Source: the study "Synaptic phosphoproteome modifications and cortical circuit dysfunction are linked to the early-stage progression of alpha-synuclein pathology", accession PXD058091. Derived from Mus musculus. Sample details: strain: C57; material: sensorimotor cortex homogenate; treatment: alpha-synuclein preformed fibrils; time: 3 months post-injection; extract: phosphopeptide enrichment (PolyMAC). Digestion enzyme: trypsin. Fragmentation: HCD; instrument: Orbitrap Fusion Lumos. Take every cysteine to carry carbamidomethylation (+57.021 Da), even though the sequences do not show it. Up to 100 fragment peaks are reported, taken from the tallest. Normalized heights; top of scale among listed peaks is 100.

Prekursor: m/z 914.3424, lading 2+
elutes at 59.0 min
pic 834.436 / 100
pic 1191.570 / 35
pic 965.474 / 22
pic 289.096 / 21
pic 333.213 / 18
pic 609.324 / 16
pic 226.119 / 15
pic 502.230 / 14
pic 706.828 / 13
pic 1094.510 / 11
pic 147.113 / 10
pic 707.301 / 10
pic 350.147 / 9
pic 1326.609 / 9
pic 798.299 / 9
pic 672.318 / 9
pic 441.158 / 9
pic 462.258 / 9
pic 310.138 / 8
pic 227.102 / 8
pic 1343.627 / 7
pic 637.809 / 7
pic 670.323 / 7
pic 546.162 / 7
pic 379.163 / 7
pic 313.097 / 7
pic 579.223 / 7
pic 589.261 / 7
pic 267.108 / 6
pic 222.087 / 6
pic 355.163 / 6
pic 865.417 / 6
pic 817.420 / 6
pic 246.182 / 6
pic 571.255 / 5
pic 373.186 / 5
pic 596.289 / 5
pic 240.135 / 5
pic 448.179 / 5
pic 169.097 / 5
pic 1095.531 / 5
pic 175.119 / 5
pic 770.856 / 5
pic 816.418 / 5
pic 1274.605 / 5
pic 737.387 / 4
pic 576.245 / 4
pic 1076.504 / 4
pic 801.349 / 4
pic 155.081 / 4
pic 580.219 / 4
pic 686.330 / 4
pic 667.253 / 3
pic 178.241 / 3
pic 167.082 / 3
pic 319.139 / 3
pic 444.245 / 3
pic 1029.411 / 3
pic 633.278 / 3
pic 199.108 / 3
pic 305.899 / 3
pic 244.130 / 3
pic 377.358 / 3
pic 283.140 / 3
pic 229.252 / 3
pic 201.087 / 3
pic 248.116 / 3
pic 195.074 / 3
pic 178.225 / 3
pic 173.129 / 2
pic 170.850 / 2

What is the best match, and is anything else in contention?
GACS[+79.9663]T[+79.9663]PEMPQFESVK (high, 99%)

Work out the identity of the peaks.
147.113 (y1); 199.108 (internal PE-CO); 226.119 (internal PQ); 227.102 (internal PE); 246.182 (y2); 289.096 (b3); 333.213 (y3); 373.186 (internal PQF); 444.245 (y4-H2O); 462.258 (y4); 502.230 (internal PQFE); 589.261 (internal PQFES); 596.289 (y10++); 609.324 (y5); 637.809 (y11-H3PO4++); 737.387 (y6); 816.418 (y7-H2O); 834.436 (y7); 965.474 (y8); 1076.504 (y9-H2O); 1094.510 (y9); 1191.570 (y10); 1274.605 (y11-H3PO4)

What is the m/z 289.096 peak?
Ion: b3. m/z: 289.096. Corresponds to the first 3 residues (GAC), charge 1+.

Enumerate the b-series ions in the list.
b3.

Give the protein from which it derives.
Band 4.1-like protein 1 (Epb41l1, Q9Z2H5), residues 681 to 695.